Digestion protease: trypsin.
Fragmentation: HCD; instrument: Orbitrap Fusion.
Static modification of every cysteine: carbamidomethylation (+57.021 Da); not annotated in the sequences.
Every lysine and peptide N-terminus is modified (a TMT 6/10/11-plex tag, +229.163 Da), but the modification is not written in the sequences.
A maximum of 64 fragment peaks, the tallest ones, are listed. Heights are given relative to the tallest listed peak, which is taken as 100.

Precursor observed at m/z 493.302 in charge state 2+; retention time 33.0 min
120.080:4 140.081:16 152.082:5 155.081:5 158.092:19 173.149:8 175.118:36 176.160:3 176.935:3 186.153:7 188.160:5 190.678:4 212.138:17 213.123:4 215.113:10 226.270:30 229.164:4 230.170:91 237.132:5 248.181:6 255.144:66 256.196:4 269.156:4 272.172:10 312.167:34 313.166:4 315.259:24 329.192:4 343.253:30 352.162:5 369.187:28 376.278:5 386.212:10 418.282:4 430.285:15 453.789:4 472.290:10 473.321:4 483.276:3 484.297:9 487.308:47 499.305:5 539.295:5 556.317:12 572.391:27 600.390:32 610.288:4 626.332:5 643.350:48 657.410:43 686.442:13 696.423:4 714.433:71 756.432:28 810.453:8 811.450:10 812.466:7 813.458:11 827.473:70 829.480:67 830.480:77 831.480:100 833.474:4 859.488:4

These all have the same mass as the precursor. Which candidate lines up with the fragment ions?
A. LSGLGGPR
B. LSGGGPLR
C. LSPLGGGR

Best fit: A
Matched b and y fragment ions: 12 for A, 7 for B and 5 for C.

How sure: 99%
Annotation:
* 230.170 = whole tag
* 714.433 = b6
* 255.144 = y2-NH3
* 643.350 = y7
* 487.308 = b3
* 657.410 = b5
* 175.118 = y1
* 312.167 = y3-NH3
* 600.390 = b4
* 343.253 = b1
* 369.187 = y4-NH3
* 572.391 = a4
* 315.259 = a1
* 158.092 = y1-NH3
* 430.285 = b2
* 686.442 = a6
* 556.317 = y6
* 386.212 = y4
* 272.172 = y2
* 484.297 = p-H2O 2+
* 155.081 = internal GP
* 539.295 = y6-NH3
* 696.423 = b6-H2O
* 329.192 = y3